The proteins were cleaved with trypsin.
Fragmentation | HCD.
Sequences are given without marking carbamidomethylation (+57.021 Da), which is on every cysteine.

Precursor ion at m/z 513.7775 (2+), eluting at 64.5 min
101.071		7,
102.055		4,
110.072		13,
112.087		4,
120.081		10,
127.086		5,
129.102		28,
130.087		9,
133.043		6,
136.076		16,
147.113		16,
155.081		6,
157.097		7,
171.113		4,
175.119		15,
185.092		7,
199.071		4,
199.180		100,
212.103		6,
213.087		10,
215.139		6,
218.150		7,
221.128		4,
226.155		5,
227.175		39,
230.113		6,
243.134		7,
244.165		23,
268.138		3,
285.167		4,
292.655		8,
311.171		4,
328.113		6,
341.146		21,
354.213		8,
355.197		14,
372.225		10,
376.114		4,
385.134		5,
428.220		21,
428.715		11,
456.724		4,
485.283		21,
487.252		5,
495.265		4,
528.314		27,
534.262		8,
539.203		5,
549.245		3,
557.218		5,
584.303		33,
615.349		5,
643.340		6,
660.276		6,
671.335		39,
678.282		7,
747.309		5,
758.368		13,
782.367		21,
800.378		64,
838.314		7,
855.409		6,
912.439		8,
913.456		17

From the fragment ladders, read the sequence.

Charge 2+ and m/z 513.7775 put the neutral mass of the precursor at 1025.540 Da.

Start at 19.018 (water plus a proton) and follow the y series from the C-terminus:
y1 147.113: +128.095 = K
y2 244.165: +97.052 = P
y3 372.225: +128.060 = Q
y4 487.252: +115.027 = D
y5 584.303: +97.051 = P
y6 671.335: +87.032 = S
y7 800.378: +129.043 = E
y8 913.456: +113.078 = L/I
Gap from the last y ion to MH+: 113.09 = L/I

With a calculated mass of 1025.539 Da, LLESPDQPK is the matched peptide. Note that the steps do not separate L from I.

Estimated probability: 99%
Fragment annotation: [(101.071, "immonium Q"), (102.055, "immonium E"), (129.102, "y1-H2O"), (130.087, "y1-NH3"), (147.113, "y1"), (157.097, "internal SP-CO"), (185.092, "internal SP"), (199.180, "a2"), (213.087, "internal PD"), (215.139, "internal LE-CO"), (226.155, "y2-H2O"), (227.175, "b2"), (243.134, "internal LE"), (244.165, "y2"), (292.655, "y5 2+"), (341.146, "internal PDQ"), (354.213, "y3-H2O"), (355.197, "y3-NH3"), (372.225, "y3"), (487.252, "y4"), (584.303, "y5"), (671.335, "y6"), (782.367, "y7-H2O"), (800.378, "y7"), (913.456, "y8")]